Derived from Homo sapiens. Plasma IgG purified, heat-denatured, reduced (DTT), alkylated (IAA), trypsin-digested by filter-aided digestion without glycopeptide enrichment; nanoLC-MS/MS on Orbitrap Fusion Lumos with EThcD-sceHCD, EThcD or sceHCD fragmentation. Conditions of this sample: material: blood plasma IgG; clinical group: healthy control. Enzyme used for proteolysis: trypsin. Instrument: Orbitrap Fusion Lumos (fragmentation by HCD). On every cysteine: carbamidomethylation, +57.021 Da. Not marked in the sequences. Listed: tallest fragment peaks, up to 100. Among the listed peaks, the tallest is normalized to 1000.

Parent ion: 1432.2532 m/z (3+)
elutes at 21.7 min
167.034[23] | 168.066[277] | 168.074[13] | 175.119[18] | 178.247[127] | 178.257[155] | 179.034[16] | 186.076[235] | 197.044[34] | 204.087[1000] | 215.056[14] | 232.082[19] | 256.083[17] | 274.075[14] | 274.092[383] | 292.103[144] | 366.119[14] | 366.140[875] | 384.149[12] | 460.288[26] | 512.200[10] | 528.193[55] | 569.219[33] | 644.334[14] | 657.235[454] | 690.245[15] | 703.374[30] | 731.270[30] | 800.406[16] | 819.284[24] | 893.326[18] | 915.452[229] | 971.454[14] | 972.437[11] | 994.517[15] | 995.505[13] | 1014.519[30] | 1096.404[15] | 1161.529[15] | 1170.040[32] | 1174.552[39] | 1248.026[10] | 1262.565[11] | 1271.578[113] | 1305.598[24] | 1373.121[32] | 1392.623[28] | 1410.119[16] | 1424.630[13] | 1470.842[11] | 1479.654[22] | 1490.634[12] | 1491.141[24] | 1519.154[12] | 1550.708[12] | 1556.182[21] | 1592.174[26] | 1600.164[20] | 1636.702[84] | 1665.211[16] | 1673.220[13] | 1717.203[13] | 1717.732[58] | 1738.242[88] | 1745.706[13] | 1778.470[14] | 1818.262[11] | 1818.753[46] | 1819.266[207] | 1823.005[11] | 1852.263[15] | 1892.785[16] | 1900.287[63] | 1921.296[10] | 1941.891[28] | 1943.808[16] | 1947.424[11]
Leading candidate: GLTFQQNASSMCVPDQDTAIR with an N-glycan of about 1955 Da, composition not settled, taking the precursor as the M+1 isotope peak
Match probability: 90%
Not ruled out: none found
Fragment annotation:
mz,ion
175.119,y1
460.288,y4
703.374,y6
915.452,y8
1014.519,y9
1174.552,y10
1305.598,y11
1392.623,y12
1479.654,y13
1424.630,b13
1636.702,b15
168.066,ox HexNAc-2H2O
186.076,ox HexNAc-H2O
204.087,ox HexNAc
274.092,ox NeuAc-H2O
292.103,ox NeuAc
366.140,ox HexHexNAc
528.193,ox Hex2HexNAc
657.235,ox HexHexNAcNeuAc
1170.040,Y0++
1271.578,Y1++
1373.121,Y2++